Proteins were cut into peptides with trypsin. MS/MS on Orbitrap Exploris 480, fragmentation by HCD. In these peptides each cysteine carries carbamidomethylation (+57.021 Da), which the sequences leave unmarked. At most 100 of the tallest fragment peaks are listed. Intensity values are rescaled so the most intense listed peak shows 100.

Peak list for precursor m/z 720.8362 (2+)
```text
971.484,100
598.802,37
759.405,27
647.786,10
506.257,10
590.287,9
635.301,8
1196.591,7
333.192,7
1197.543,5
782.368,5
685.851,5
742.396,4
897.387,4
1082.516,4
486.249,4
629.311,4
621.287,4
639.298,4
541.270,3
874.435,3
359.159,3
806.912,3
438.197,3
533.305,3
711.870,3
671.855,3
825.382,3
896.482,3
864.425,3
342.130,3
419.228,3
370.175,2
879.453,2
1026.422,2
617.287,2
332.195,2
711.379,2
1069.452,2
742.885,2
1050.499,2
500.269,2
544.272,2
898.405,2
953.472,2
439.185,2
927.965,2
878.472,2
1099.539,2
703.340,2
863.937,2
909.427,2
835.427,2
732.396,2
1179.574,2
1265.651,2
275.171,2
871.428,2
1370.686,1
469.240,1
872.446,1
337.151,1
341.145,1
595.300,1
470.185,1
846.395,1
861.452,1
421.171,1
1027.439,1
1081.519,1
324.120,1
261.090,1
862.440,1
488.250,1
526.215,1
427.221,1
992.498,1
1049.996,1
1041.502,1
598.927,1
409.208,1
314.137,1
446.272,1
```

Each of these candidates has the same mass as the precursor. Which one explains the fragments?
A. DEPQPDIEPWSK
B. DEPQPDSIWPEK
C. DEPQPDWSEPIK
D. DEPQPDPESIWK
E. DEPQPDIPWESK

Choose D, DEPQPDPESIWK.

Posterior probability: 99%
Peak identities:
314.137	a3
324.120	b3-H2O
333.192	y2
341.145	internal QPD
342.130	b3
427.221	internal PESI
438.197	internal PQPD
439.185	internal PDPE
446.272	y3
470.185	b4
486.249	y8²⁺
526.215	internal PDPES
533.305	y4
541.270	y9-H2O²⁺
590.287	y10-NH3²⁺
598.802	y10²⁺
639.298	internal PDPESI
759.405	y6
874.435	y7
953.472	y8-H2O
971.484	y8
1081.519	y9-H2O
1082.516	y9-NH3
1099.539	y9
1179.574	y10-NH3
1196.591	y10